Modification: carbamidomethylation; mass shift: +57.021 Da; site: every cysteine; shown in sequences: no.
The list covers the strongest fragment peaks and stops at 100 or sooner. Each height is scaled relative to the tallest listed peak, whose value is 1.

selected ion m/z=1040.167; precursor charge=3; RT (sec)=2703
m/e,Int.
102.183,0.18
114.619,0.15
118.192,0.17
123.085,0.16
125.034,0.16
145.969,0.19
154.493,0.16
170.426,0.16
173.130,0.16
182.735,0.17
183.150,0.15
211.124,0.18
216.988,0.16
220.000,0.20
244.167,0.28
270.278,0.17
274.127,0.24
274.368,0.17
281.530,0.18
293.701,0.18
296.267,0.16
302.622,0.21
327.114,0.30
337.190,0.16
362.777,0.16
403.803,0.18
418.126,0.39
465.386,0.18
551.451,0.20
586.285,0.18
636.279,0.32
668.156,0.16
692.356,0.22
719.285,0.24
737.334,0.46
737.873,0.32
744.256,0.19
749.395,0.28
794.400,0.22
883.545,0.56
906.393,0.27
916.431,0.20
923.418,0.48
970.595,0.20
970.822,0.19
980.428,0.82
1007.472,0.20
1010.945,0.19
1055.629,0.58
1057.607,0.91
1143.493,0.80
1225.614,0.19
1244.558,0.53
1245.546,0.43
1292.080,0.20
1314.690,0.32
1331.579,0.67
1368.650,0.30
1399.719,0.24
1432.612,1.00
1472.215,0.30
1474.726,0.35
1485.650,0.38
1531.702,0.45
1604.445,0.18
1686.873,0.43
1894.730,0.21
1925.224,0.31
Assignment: VTISNRLVSSPCCIVTSTYGWTANM(+15.99)ER (near certain, 99%)
Formula: C131H212N38O44S3; Monoisotopic mass: 3117.4682 Da; Bonds covered: 13 of 26; Protein match: Heat shock protein HSP 90-beta (HSP90AB1, P08238); Residues: 578-604; Precursor neutral mass: 3117.479 Da; Order taken from the database: V1-V8, P11-C12, A23-R27
Fragment annotation: 173.130 a2+ | 418.126 int(PCC) | 636.279 y5+ | 737.334 y6+ | 737.873 b13++ | 794.400 b14++ | 883.545 b8+ | 906.393 y7-NH3+ | 916.431 y8-CH4SO+ | 923.418 y7+ | 980.428 y8+ | 1057.607 b10+ | 1143.493 y9+ | 1244.558 y10+ | 1314.690 b12+ | 1331.579 y11+ | 1432.612 y12+ | 1474.726 b13+ | 1531.702 y13+ | 1686.873 b15+

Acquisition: The sample under study is from Homo sapiens. The digestion used trypsin. Dissociation method: HCD.